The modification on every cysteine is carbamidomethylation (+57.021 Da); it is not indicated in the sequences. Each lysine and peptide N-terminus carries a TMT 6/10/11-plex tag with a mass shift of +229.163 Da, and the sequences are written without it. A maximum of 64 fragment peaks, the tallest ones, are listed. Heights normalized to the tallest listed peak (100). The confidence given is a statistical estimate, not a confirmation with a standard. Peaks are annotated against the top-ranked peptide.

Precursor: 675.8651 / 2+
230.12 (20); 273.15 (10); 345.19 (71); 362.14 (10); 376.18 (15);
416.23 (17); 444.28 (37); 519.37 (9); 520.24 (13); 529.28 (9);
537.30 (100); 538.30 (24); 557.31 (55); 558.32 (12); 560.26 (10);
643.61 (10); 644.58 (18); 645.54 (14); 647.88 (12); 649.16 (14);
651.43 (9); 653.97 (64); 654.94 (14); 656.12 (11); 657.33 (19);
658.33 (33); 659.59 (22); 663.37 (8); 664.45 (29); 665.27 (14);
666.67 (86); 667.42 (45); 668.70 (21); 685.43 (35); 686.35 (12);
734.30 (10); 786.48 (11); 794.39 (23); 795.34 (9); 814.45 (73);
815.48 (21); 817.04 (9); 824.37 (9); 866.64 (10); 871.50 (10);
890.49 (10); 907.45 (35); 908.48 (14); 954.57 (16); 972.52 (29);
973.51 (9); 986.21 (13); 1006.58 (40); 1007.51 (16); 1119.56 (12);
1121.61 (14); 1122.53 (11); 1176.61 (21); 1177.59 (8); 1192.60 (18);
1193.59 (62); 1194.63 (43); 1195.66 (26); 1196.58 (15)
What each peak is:
- 345.19: b1
- 362.14: y3-NH3
- 416.23: a2
- 444.28: b2
- 520.24: y5-NH3
- 529.28: a3
- 537.30: y5
- 538.30: y5+i
- 557.31: b3
- 558.32: b3+i
- 657.33: a4
- 666.67: p-H2O(2+)
- 685.43: b4
- 686.35: b4+i
- 786.48: a5
- 794.39: y7
- 795.34: y7+i
- 814.45: b5
- 815.48: b5+i
- 871.50: b6
- 890.49: y8-NH3
- 907.45: y8
- 908.48: y8+i
- 954.57: b7-H2O
- 972.52: b7
- 973.51: b7+i
- 1006.58: y9
- 1007.51: y9+i
- 1119.56: b8
- 1176.61: b9
- 1177.59: b9+i
Peptide call: DVLQEGTFGR - 0.99
Calculated mass: 1349.7142 Da | Matched intensity: 57% | Bond coverage: 9 of 9 | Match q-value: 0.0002 | Species: Homo sapiens | Stretches of unproven order: none

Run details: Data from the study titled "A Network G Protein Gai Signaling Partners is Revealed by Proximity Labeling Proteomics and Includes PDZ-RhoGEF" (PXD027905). Origin (species): Homo sapiens. The proteins underwent trypsin digestion. Fragment spectra were generated by CID and measured on Orbitrap Fusion. Fragments were measured at unit resolution, so match them within 0.5 m/z.